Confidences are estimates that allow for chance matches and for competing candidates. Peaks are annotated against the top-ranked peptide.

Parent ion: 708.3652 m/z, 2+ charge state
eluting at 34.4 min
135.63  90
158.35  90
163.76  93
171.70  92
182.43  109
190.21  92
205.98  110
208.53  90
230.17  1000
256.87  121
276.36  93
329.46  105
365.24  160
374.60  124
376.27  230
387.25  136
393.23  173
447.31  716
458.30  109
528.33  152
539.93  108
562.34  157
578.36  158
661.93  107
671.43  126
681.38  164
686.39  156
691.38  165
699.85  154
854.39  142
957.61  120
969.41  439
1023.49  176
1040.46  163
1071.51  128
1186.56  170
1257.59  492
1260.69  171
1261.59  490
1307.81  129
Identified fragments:
230.17 → whole tag
365.24 → a1
376.27 → y1
393.23 → b1
447.31 → y2
562.34 → y3
691.38 → y4
699.85 → parent-NH3++
854.39 → b5
969.41 → b6
1023.49 → y7
1040.46 → b7
Likeliest peptide: [TMT6plex]-YNSMEDAK[TMT6plex]
Confidence in the match: near certain, 99%
PTMs: a TMT 6/10/11-plex tag on the N-terminus and a TMT 6/10/11-plex tag on K8 | Molecular formula: C55[13C]8H100N12[15N]2O20S | Theoretical neutral mass: 1414.7168 Da | Matched intensity: 47% | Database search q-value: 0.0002

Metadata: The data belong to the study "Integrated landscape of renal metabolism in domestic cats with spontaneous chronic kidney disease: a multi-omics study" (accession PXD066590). Species of origin: Felis catus. Recorded for this sample: material: kidney cortex. The enzyme used for digestion was trypsin. Run on Orbitrap Fusion Lumos.